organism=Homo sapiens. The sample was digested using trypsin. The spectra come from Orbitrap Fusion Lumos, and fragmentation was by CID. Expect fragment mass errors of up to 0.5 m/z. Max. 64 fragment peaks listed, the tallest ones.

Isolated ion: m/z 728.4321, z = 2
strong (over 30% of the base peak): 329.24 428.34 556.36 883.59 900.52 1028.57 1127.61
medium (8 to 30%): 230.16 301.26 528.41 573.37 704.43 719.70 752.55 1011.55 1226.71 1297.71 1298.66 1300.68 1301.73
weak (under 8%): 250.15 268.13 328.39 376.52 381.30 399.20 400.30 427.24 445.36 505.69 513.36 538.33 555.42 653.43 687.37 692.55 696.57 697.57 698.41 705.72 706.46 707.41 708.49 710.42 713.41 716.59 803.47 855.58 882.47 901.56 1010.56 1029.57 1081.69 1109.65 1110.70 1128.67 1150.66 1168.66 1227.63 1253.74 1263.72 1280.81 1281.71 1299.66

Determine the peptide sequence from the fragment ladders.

For the precursor at m/z 728.4321 in charge state 2+, the neutral mass is 1454.850 Da.

Series: y; read from: C-terminus; start: water plus a proton (19.018):
y(n) 573.37: +554.35 = a gap of unknown composition
y(n) 704.43: +131.06 = M
y(n) 803.47: +99.04 = V
y(n) 900.52: +97.05 = P
y(n) 1028.57: +128.05 = Q
y(n) 1127.61: +99.04 = V
From the last y ion up to MH+: 328.25 = V with the terminal +229.16

From the N-terminus, the b series, with one proton (1.007) as its origin:
b1 329.24: +328.23 = V with the terminal +229.16
b2 428.34: +99.10 = V
b3 556.36: +128.02 = Q
b4 653.43: +97.07 = P
b5 752.55: +99.12 = V
b6 883.59: +131.04 = M
b8 1081.69: +198.10 = a mass that would fit P + T, or V + V
b9 1168.66: +86.97 = S
b10 1281.71: +113.05 = L/I
Mass difference, last b ion to MH+ minus H2O: 156.14 = R

Together the steps give [TMT6plex]-VVQPVM{198.10}SLR, with each open stretch written as its mass. Read L as L or I.

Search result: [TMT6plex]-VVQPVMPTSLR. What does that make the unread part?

198.10: PT, 198.100 by calculation
Whole peptide: calculated 1454.848 Da, measured 1454.850.

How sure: confident, 99%
Annotation:
301.26  a1
329.24  b1
400.30  a2
428.34  b2
528.41  a3
556.36  b3
573.37  y5
653.43  b4
687.37  y6-NH3
704.43  y6
719.70  precursor-H2O 2+
752.55  b5
803.47  y7
855.58  a6
883.59  b6
900.52  y8
901.56  y8 isotope
1010.56  y9-H2O
1011.55  y9-NH3
1028.57  y9
1029.57  y9 isotope
1081.69  b8
1109.65  y10-H2O
1127.61  y10
1128.67  y10 isotope
1150.66  b9-H2O
1168.66  b9
1263.72  b10-H2O
1281.71  b10